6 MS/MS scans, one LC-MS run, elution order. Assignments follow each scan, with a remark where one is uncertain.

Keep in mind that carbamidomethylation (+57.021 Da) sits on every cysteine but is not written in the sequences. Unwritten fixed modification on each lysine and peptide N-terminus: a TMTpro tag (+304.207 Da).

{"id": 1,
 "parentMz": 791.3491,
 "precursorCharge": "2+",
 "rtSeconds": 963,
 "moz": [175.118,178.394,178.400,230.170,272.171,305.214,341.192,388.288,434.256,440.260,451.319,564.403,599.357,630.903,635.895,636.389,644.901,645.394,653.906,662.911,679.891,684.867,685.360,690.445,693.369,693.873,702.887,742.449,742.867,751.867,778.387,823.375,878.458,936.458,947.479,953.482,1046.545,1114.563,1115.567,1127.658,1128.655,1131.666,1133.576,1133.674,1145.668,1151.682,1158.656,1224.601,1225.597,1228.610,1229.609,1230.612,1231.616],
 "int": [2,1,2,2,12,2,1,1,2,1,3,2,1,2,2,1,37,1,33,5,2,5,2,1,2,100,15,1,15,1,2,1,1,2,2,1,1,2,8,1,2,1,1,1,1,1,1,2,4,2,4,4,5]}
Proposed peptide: EQSEVS(+79.97)VS(+79.97)PR - 85%; or EQS(+79.97)EVSVS(+79.97)PR - 5%
PTMs: phosphorylation on S6 and phosphorylation on S8
Mass error: +1.7 ppm
Bond coverage: 4 of 9
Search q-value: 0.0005
Stretches of unproven order: Q2-E4, V5-S8
Matched peaks (best match):
y1 175.118
y2 272.171
tag ion 305.214
y3-H3PO4 341.192
b1 434.256
y4-H3PO4 440.260
b4 778.387

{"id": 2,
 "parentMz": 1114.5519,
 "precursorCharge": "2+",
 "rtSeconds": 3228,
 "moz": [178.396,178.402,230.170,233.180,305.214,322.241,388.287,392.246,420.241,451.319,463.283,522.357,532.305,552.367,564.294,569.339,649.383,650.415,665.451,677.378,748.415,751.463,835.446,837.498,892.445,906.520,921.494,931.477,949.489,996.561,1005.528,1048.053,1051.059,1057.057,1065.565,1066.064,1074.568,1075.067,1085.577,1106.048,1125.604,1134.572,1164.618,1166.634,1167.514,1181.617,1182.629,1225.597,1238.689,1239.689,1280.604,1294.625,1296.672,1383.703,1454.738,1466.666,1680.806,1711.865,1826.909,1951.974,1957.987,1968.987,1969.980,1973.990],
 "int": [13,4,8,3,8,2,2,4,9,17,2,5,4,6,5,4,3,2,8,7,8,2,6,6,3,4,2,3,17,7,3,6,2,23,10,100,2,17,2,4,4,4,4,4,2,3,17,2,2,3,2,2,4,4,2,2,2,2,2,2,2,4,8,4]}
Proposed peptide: SAS(+79.97)SSWLEGTSTQAK - 40%; or SASS(+79.97)SWLEGTSTQAK - 25%; or SASSS(+79.97)WLEGTSTQAK - 25%
Matched peaks (best match):
tag ion 305.214
b1 392.246
y1 451.319
b2 463.283
y2 522.357
b3-H3PO4 532.305
y3 650.415
y4 751.463
b6-H3PO4 892.445
y7 996.561
b7-H3PO4 1005.528
prec-H3PO4^2 1065.565
prec-NH3^2 1106.048
y8 1125.604
b8-H3PO4 1134.572
y9 1238.689
y9 M+1 1239.689

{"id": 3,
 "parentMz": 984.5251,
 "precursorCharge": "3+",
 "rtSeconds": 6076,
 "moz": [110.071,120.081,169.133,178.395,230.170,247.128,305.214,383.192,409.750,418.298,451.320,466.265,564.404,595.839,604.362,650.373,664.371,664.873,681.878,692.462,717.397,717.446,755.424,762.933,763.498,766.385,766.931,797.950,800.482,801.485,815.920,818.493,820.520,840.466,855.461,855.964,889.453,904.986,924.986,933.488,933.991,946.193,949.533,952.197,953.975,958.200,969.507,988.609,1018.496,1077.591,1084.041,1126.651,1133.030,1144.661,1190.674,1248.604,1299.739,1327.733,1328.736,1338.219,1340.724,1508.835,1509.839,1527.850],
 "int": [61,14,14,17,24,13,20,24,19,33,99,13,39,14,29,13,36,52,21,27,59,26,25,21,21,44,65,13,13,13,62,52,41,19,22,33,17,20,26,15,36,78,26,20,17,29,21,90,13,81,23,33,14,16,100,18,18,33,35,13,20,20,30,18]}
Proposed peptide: LGELTMQLHPVADSS(+79.97)PAGAQIK - 85%; or LGELTMQLHPVADS(+79.97)SPAGAQIK - 15%
PTMs: phosphorylation on S15
Mass error: +1.7 ppm
Bond coverage: 16 of 21
Stretches of unproven order: G2-E3, P10-A12, S14-S15, P16-A17
Matched peaks (best match):
imm(H) 110.071
tag ion 305.214
int(PVAD) 383.192
b1 418.298
y1 451.320
y2 564.404
b3 604.362
b9^2 664.371
b9^2 M+1 664.873
y3 692.462
b4 717.446
y4 763.498
b12^2 797.950
b5-H2O 800.482
b5-H2O M+1 801.485
b5 818.493
y5 820.520
b13^2 855.461
b13^2 M+1 855.964
b15-H3PO4^2 933.488
b6 949.533
y7 988.609
b7 1077.591
y9-H3PO4 1144.661
b8 1190.674
a9 1299.739
b9 1327.733
b9 M+1 1328.736

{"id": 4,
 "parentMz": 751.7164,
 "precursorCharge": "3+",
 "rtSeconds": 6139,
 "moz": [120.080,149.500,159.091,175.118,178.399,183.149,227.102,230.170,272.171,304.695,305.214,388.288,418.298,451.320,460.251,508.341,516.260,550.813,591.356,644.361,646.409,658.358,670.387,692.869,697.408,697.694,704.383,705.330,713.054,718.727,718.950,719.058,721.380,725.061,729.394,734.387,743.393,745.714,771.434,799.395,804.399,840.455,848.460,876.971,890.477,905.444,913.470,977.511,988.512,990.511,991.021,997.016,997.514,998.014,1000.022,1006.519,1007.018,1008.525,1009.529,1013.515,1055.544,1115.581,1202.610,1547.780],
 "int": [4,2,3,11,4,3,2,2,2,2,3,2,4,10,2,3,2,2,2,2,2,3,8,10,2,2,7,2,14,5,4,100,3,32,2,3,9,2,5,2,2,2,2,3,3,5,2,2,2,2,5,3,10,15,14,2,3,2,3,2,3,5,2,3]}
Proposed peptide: FRPFTFSQS(+79.97)TPIGLDR - 98%
PTMs: phosphorylation on S9
Mass error: -1.9 ppm
Bond coverage: 7 of 15
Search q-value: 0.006
Stretches of unproven order: F1-R2, P3-F6, S7-Q8, P11-I12, G13-D15
Matched peaks:
imm(F) 120.080
y1 175.118
b2^2 304.695
tag ion 305.214
y4 460.251
b6^2 550.813
b2-NH3 591.356
b8^2 658.358
y6 670.387
b9-H3PO4^2 692.869
prec-H3PO4^3 719.058
b10-H3PO4^2 743.393
prec-H2O^3 745.714
y7 771.434
y8-H3PO4 840.455
b12-H3PO4^2 848.460
b13-H3PO4^2 876.971
b15-H3PO4^2 991.021
y10-H3PO4 1055.544
y11-H3PO4 1202.610
y14-H3PO4 1547.780

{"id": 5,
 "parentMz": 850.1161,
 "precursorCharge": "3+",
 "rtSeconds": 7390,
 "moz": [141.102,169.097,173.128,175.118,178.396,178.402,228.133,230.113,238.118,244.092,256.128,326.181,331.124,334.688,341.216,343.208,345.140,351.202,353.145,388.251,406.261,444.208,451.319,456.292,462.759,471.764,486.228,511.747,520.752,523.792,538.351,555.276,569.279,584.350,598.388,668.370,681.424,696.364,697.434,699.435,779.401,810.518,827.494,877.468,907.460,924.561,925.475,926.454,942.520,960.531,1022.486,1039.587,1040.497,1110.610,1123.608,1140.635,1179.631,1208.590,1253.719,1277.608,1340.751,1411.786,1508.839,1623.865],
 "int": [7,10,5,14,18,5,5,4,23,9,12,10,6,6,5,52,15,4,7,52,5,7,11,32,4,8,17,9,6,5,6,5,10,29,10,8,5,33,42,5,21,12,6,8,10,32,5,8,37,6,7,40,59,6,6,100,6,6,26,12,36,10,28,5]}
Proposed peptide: T(+79.97)PLTQDPASITDNLLQLPAR - 99%
PTMs: phosphorylation on T1
Mass error: -0.2 ppm
Bond coverage: 16 of 19
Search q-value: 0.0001
Stretches of unproven order: P2-L3, T4-Q5, P18-A19
Matched peaks:
int(PA-CO) 141.102
int(PA) 169.097
y1 175.118
int(NL) 228.133
int(TQ) 230.113
int(PAS-H2O) 238.118
int(QD) 244.092
int(PAS) 256.128
y3-NH3 326.181
int(TDN) 331.124
int(NLL) 341.216
y3 343.208
int(TQD) 345.140
int(ITDN) 444.208
y4 456.292
b1 486.228
int(PLTQD) 555.276
y5 584.350
b3-H3PO4 598.388
a3 668.370
b3 696.364
y6 697.434
b4-H3PO4 699.435
b4-H2O 779.401
y7 810.518
b5-H3PO4 827.494
b5-H2O 907.460
y8 924.561
b5 925.475
b6-H3PO4 942.520
b6-H2O 1022.486
y9 1039.587
b6 1040.497
b8-H3PO4 1110.610
y10-NH3 1123.608
y10 1140.635
b8 1208.590
y11 1253.719
b9-H2O 1277.608
y12 1340.751
y13 1411.786
y14 1508.839
y15 1623.865

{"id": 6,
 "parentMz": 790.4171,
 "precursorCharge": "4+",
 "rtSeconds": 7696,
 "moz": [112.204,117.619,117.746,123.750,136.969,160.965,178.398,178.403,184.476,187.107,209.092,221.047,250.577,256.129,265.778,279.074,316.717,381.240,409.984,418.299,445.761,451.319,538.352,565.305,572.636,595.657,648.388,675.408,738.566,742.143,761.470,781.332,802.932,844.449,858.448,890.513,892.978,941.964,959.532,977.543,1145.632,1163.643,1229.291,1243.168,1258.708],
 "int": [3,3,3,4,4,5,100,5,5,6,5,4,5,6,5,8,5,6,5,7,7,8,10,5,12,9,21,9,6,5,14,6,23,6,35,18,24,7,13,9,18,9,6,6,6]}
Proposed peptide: ITELESVSLPT(+79.97)PEIQSDFLHSK - 95%
PTMs: phosphorylation on T11
Mass error: -1.6 ppm
Bond coverage: 11 of 21
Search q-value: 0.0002
Stretches of unproven order: T2-E3, V7-S8, P10-T11, P12-L19
Matched peaks:
int(SV) 187.107
int(PT(+79.97)) 279.074
b1 418.299
y1 451.319
y2 538.352
b3 648.388
y3 675.408
b4 761.470
y11^2 802.932
y12-H3PO4^2 844.449
b5 890.513
y13-H3PO4^2 892.978
y13^2 941.964
b6-H2O 959.532
b6 977.543
b8-H2O 1145.632
b8 1163.643
b9-H2O 1258.708

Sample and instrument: The sample was prepared from Homo sapiens. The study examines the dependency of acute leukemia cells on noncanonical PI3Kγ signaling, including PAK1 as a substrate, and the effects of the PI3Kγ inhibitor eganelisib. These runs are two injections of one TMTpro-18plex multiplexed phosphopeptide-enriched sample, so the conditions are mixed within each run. Sample details: extract: phosphopeptide enrichment (Fe-NTA). Enzyme: trypsin. Setup: Orbitrap Fusion Lumos, HCD.